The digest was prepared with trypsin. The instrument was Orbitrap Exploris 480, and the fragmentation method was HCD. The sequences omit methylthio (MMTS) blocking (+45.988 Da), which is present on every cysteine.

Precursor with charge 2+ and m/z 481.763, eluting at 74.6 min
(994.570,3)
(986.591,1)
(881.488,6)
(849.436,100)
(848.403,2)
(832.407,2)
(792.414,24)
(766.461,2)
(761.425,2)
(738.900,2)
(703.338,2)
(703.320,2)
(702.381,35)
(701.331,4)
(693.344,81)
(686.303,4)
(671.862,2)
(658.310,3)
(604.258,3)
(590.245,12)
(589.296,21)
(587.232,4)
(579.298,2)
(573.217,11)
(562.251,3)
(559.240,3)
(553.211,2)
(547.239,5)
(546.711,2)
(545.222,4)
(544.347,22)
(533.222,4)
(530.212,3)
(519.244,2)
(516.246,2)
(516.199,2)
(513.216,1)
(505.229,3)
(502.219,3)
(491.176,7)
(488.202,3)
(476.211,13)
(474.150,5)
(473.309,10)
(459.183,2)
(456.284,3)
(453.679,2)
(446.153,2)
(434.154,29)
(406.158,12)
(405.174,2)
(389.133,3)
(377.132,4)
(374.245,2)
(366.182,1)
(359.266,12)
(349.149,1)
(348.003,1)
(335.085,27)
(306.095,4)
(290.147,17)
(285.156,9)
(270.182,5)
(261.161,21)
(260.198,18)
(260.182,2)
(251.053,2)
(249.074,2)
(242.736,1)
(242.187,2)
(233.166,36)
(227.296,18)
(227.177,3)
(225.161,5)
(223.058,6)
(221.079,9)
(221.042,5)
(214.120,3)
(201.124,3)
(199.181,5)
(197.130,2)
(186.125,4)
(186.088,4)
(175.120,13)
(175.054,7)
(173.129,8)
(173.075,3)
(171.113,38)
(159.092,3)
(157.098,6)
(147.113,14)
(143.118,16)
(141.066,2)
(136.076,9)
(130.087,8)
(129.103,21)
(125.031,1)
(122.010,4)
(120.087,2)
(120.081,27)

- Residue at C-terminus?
  The residue is lysine (K).

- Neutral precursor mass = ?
  961.511 Da, which is the difference m/z − 1.00728 multiplied by 2.

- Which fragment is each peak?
  y1 +K at 147.113, y2 +L at 260.198, y3 +V at 359.266, y4 +N at 473.309, y5 +A at 544.347, y6 +C at 693.344, y7 +V at 792.414, y8 +G at 849.436, b2 +LG at 171.113, b3 +V at 270.182, b6 +CAN at 604.258, y1-H2O at 129.103, y1-NH3 at 130.087, y4-NH3 at 456.284, y8-NH3 at 832.407, b6-NH3 at 587.232, b7-NH3 at 686.303, a2 at 143.118, a3 at 242.187, GV internal at 157.098, AN internal at 186.088, NV-CO internal at 186.125, NV internal at 214.120, CA internal at 221.042, VC-CO internal at 221.079, VC internal at 249.074, ANV internal at 285.156, GVC internal at 306.095, CAN internal at 335.085, GVCA internal at 377.132, VCAN internal at 434.154

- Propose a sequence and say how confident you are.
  {"LGVCANVLK": "99%"}

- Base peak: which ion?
  At m/z 849.436 the ion is y8, which denotes the last 8 residues (GVCANVLK), charge 1+.